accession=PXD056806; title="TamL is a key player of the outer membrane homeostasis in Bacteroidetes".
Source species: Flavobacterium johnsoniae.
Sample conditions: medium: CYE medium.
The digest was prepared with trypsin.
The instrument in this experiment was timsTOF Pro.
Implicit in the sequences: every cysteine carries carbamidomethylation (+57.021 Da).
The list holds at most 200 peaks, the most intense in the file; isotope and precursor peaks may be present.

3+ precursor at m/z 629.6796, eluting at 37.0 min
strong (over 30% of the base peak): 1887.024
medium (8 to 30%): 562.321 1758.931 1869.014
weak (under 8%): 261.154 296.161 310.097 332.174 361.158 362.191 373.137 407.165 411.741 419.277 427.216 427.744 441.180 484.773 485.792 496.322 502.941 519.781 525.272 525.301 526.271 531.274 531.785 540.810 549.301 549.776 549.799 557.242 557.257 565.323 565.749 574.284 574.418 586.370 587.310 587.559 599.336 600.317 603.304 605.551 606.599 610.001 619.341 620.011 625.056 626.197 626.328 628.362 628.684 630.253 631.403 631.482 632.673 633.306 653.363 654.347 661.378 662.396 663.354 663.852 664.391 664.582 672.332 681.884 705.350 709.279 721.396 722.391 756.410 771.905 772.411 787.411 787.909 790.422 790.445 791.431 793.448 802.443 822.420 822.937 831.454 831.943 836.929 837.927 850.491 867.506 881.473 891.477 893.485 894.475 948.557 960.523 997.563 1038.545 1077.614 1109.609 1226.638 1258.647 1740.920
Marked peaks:
562.321  y6
661.378  y7
790.422  y8
891.477  y9
1038.545  y10
519.781  y10++
681.884  y13++
787.909  y15++
831.454  y16++
1758.931  y17
525.272  b5
653.363  b6
549.301  b10++
1226.638  b11
663.354  b12++
1740.920  b17
772.411  y8-H2O
822.420  y16-H2O++
822.937  y16-NH3++
296.161  b3-NH3
654.347  b12-H2O++
1887.024  precursor
574.284  internal PVFTE
526.271  b5 isotope
549.799  b10++ isotope
663.852  b12++ isotope
Match: KPSPDKPVFTEVGSTVAK
Est. probability: 99%
Alternative assignments: none
PTMs: none
Precursor error: +1.1 ppm
Matched intensity: 57%
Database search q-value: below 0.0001
Source protein: Biotin carboxyl carrier protein of acetyl-CoA carboxylase (SAMN05444388_111144, A0A1M5TIH6)
Position in protein: 98-115
Taxon: Flavobacterium johnsoniae